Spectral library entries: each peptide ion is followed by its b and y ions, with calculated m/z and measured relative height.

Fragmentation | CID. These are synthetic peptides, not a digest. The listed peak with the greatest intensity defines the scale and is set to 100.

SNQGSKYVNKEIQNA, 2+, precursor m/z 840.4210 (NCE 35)
332.16;12.5 "y3"
445.24;8.3 "y4"
474.19;12.5 "b5"
539.78;4.2 "y9 2+"
574.28;8.3 "y5"
602.29;20.8 "b6"
603.83;8.3 "y10 2+"
618.30;12.5 "b11 2+"
674.85;29.2 "b12 2+"
675.85;25.0 "y12 2+"
702.38;25.0 "y6"
738.88;66.7 "b13 2+"
739.88;20.8 "y13 2+"
765.35;87.5 "b7"
795.90;45.8 "b14 2+"
796.90;100.0 "y14 2+"
816.42;62.5 "y7"
864.42;33.3 "b8"
915.49;25.0 "y8"
978.46;20.8 "b9"
1078.55;29.2 "y9"
1106.56;33.3 "b10"
1206.65;12.5 "y10"
1235.60;29.2 "b11"
1348.69;75.0 "b12"
1350.70;12.5 "y12"

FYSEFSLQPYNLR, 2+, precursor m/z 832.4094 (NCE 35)
288.20;1.0 "y2"
311.14;2.0 "b2"
398.17;1.0 "b3"
402.25;3.0 "y3"
527.21;2.0 "b4"
565.31;2.0 "y4"
662.36;100.0 "y5"
674.28;5.0 "b5"
677.34;3.0 "y11 2+"
761.31;3.0 "b6"
790.42;35.0 "y6"
874.40;8.0 "b7"
903.50;10.0 "y7"
990.54;19.0 "y8"
1002.46;32.0 "b8"
1137.61;9.0 "y9"
1262.57;2.0 "b10"
1266.65;2.0 "y10"
1353.68;5.0 "y11"
1376.62;2.0 "b11"
1489.70;2.0 "b12"

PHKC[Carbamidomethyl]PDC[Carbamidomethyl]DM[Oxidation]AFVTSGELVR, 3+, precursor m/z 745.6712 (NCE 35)
235.12;9.0 "b2"
258.66;4.0 "y4 2+"
262.13;5.0 "b4 2+"
274.19;1.0 "y2"
287.17;3.0 "y5 2+"
330.69;3.0 "y6 2+"
363.21;3.0 "b3"
368.17;4.0 "b6 2+"
381.21;4.0 "y7 2+"
387.27;8.0 "y3"
430.75;3.0 "y8 2+"
448.18;2.0 "b7 2+"
504.28;3.0 "y9 2+"
505.69;12.0 "b8 2+"
516.31;13.0 "y4"
523.24;14.0 "b4"
539.80;6.0 "y10 2+"
573.34;24.0 "y5"
579.21;5.0 "b9 2+"
613.32;6.0 "y11 2+"
614.73;32.0 "b10 2+"
620.30;4.0 "b5"
660.37;31.0 "y6"
670.83;6.0 "y12 2+"
688.27;51.0 "b11 2+"
735.32;11.0 "b6"
737.80;100.0 "b12 2+"
750.84;1.0 "y13 2+"
761.42;73.0 "y7"
788.32;13.0 "b13 2+"
808.36;14.0 "y14 2+"
831.84;17.0 "b14 2+"
856.88;7.0 "y15 2+"
860.48;51.0 "y8"
895.35;4.0 "b7"
924.87;5.0 "b16 2+"
936.90;9.0 "y16 2+"
981.41;13.0 "b17 2+"
1000.95;14.0 "y17 2+"
1007.55;30.0 "y9"
1010.38;5.0 "b8"
1030.95;5.0 "b18 2+"
1069.48;4.0 "y18 2+"
1078.59;9.0 "y10"
1157.42;2.0 "b9"
1225.62;8.0 "y11"
1228.45;8.0 "b10"
1375.52;3.0 "b11"

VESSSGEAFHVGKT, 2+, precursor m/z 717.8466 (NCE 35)
229.12;9.1 "b2"
248.16;6.1 "y2"
305.18;21.2 "y3"
316.15;12.1 "b3"
403.18;3.0 "b4"
404.25;12.1 "y4"
473.24;6.1 "y9 2+"
516.23;3.0 "b10 2+"
516.76;6.1 "y10 2+"
541.31;21.2 "y5"
547.24;15.1 "b6"
560.28;30.3 "y11 2+"
594.27;9.1 "b12 2+"
603.79;100.0 "y12 2+"
658.32;60.6 "b13 2+"
668.31;27.3 "y13 2+"
676.28;18.2 "b7"
688.38;21.2 "y6"
747.32;6.1 "b8"
759.41;36.4 "y7"
888.46;12.1 "y8"
894.38;15.1 "b9"
945.48;21.2 "y9"
1031.44;15.1 "b10"
1032.51;30.3 "y10"
1119.54;21.2 "y11"
1130.51;66.7 "b11"
1206.57;24.2 "y12"

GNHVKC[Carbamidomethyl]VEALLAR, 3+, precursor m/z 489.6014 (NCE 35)
155.07;1.1 "b3 2+"
172.07;2.3 "b2"
175.12;4.6 "y1"
236.67;3.4 "y4 2+"
246.16;19.5 "y2"
309.13;10.3 "b3"
348.67;10.3 "b6 2+"
359.24;57.5 "y3"
386.24;2.3 "y7 2+"
398.20;37.9 "b7 2+"
408.20;20.7 "b4"
462.72;41.4 "b8 2+"
466.26;9.2 "y8 2+"
472.32;63.2 "y4"
498.24;18.4 "b9 2+"
530.30;26.4 "y9 2+"
536.29;5.7 "b5"
543.36;100.0 "y5"
554.78;43.7 "b10 2+"
579.84;40.2 "y10 2+"
611.32;13.8 "b11 2+"
646.84;4.6 "b12 2+"
648.37;37.9 "y11 2+"
672.40;52.9 "y6"
696.32;3.4 "b6"
771.47;8.0 "y7"
795.39;5.7 "b7"
924.44;3.4 "b8"
931.50;4.6 "y8"
995.47;2.3 "b9"

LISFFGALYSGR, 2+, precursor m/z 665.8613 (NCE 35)
227.18;14.0 "b2"
232.14;7.0 "y2"
314.21;6.0 "b3"
319.17;19.0 "y3"
435.73;3.0 "y8 2+"
461.28;4.0 "b4"
482.24;57.0 "y4"
509.26;3.0 "y9 2+"
552.78;20.0 "y10 2+"
595.32;31.0 "y5"
608.34;23.0 "b5"
609.32;18.0 "y11 2+"
723.38;76.0 "y7"
736.40;12.0 "b7"
849.49;26.0 "b8"
870.45;53.0 "y8"
1012.55;12.0 "b9"
1017.52;16.0 "y9"
1099.58;7.0 "b10"
1104.55;100.0 "y10"
1156.60;5.0 "b11"
1217.63;1.0 "y11"